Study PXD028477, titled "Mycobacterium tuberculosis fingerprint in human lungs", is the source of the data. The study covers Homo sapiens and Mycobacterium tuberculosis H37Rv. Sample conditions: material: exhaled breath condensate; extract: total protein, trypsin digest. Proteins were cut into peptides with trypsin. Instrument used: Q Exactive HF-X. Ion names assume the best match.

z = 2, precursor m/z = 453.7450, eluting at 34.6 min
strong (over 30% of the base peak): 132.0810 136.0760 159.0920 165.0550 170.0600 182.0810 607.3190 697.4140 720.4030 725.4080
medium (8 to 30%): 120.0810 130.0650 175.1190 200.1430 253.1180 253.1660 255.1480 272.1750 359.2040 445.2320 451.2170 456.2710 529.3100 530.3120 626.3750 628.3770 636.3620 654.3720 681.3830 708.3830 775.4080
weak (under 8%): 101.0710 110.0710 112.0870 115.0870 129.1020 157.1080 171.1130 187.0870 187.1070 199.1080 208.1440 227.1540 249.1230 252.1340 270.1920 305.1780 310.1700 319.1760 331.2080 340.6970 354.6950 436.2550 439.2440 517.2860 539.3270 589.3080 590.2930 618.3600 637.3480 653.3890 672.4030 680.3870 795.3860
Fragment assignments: y1 +Y = 182.0810; y2 +A = 253.1180; y4 +PT = 451.2170; y5 +R = 607.3190; y6 +L = 720.4030; b3 +WLR = 456.2710; b5 +PT = 654.3720; b6 +A = 725.4080; y5-18 = 589.3080; y5-17 = 590.2930; b3-17 = 439.2440; b5-18 = 636.3620; b5-17 = 637.3480; b5-17^2 = 319.1760; b6-17 = 708.3830; b6-17^2 = 354.6950; a2 = 272.1750; a5 = 626.3750; a6 = 697.4140; parent-17^2 = 445.2320; internal PT-28 = 171.1130; internal PT = 199.1080; internal LR = 270.1920; imm. R-17 = 112.0870; imm. Y = 136.0760; imm. W = 159.0920
What it could be: {"WLRPTAY": "99%"}
Modifications: none | Precursor mass error: -0.5 ppm | Share of listed intensity explained: 59% | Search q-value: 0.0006 | Protein: Possible iron-regulated short-chain dehydrogenase/reductase (Rv3224, O05842) | Location: 156-162 | Organism: Mycobacterium tuberculosis | Observed mass: 905.475 Da | Termini: one end was not made by the enzyme | Residues the ladder does not order: P4-T5